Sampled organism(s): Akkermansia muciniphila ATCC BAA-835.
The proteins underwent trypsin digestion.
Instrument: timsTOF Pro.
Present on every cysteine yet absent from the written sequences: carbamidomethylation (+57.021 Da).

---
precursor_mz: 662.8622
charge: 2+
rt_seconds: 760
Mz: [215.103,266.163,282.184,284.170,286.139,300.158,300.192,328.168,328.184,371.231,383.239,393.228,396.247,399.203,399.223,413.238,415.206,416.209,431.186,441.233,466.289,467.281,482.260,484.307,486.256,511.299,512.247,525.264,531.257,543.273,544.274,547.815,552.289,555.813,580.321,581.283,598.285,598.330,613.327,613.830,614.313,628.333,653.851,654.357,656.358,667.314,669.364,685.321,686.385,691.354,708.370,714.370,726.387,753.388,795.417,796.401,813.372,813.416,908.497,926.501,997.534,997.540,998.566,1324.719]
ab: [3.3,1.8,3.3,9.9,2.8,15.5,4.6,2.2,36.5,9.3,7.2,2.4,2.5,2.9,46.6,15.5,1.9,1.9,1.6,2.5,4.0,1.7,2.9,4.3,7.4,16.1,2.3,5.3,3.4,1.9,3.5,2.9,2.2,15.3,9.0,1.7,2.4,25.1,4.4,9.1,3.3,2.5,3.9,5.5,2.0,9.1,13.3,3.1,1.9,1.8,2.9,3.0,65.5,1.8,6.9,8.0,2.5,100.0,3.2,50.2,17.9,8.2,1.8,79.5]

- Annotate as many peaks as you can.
  284.170 y2 +HK; 383.239 y3 +V; 511.299 y4 +Q; 598.330 y5 +S; 669.364 y6 +A; 726.387 y7 +G; 813.416 y8 +S; 926.501 y9 +L; 997.540 y10 +A; 555.813 y11++ +L; 613.327 y12++ +D; 215.103 b2 +VD; 328.184 b3 +L; 399.223 b4 +A; 656.358 b7 +LSG; 580.321 y5-H2O; 708.370 y7-H2O; 795.417 y8-H2O; 796.401 y8-NH3; 908.497 y9-H2O; 300.192 a3; 653.851 precursor-H2O++; 654.357 precursor-NH3++; 1324.719 precursor; 413.238 DLAL internal

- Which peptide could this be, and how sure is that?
  VDLALSGASQVHK
Probability: 0.99
Not ruled out: -

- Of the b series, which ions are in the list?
  b2, b3, b4 and b7.

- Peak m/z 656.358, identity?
  At m/z 656.358: b7, corresponding to the first 7 residues (VDLALSG), charge 1+.

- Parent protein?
  DNA polymerase III subunit alpha (Amuc_0374, B2UNA1), residues 919 to 931.

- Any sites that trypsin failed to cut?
  Zero missed sites.